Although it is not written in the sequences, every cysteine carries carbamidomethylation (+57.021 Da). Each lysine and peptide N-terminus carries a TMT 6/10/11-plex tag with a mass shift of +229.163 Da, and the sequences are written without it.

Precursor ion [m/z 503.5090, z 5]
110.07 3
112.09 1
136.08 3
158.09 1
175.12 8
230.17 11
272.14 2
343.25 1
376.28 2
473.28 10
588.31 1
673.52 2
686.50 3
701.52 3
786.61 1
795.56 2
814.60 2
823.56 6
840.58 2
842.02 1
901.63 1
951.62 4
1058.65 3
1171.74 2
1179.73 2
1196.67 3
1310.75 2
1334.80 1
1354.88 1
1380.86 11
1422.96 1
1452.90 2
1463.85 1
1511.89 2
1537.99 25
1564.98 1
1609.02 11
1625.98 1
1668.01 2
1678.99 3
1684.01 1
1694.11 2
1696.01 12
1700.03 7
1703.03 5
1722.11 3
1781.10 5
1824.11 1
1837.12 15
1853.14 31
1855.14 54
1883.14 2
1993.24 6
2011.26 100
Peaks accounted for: y1 +R = 175.12, y7 = 1058.65, y8 +L = 1171.74, y9 +Y = 1334.80, y10 +E = 1463.85, b2 +VK = 686.50, b3 +H = 823.56, b4 +Q = 951.62, b6 +VE = 1179.73, b10 = 1625.98, y1-NH3 = 158.09, a3 = 795.56, imm(H) = 110.07, imm(R-NH3) = 112.09, imm(Y) = 136.08, cleaved tag = 230.17
Putative peptide: VKHQVEYLGLKENIR (prob. 90%)
Mods: only the fixed ones
Precursor mass error: -0.5 ppm
Explained intensity: 13%
Bond coverage: 9 of 14
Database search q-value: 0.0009

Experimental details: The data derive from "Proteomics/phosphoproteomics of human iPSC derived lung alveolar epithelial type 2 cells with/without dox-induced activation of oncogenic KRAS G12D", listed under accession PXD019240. Sampled organism(s): Homo sapiens. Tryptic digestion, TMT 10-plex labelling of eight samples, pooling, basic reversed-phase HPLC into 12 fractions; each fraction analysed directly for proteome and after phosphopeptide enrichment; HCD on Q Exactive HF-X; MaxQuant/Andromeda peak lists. The sample was digested using trypsin. The peptides were measured on Q Exactive HF-X. These are deconvoluted peaks, so an ion of higher charge, the precursor included, can appear at its 1+ m/z.